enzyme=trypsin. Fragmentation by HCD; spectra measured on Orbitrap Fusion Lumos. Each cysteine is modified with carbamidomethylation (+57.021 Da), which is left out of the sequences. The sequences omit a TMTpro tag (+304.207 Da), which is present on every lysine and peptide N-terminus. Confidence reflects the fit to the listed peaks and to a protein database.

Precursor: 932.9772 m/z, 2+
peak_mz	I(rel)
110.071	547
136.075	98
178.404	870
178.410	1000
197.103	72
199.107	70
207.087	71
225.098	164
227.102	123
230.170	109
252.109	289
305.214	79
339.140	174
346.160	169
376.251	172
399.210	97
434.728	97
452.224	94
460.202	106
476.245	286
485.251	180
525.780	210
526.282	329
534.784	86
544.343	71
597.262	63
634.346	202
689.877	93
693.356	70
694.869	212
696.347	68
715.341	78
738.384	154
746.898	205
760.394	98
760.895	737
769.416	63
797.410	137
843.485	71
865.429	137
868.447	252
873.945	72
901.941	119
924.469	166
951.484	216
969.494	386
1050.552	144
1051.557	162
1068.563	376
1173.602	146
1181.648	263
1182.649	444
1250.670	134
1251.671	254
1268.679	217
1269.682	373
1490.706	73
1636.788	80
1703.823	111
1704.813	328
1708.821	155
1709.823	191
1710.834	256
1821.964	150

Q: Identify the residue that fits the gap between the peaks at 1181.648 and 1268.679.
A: They sit 87.031 apart, and that matches serine (S) (residue mass 87.032).

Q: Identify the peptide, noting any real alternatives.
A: ASGNYATVISHNPET, fairly confident

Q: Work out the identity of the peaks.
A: 110.071 imm(H), 136.075 imm(Y), 305.214 tag ion, 339.140 internal SHN, 346.160 y3, 376.251 b1, 452.224 internal ISHN, 460.202 y4, 597.262 y5, 634.346 b4, 760.394 b12^2, 769.416 a5, 797.410 b5, 868.447 b6, 951.484 b7-H2O, 969.494 b7, 1050.552 b8-H2O, 1051.557 b8-H2O M+1, 1068.563 b8, 1181.648 b9, 1250.670 b10-H2O, 1268.679 b10

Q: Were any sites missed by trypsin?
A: None.

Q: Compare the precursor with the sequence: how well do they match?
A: Compared with the calculated m/z (932.9716), the error amounts to +5.9 ppm.

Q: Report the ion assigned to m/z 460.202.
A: m/z 460.202 represents y4, namely the last 4 residues (NPET), charge 1+.

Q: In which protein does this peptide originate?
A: Large ribosomal subunit protein uL2 (RPL8, P62917), residues 129 to 143.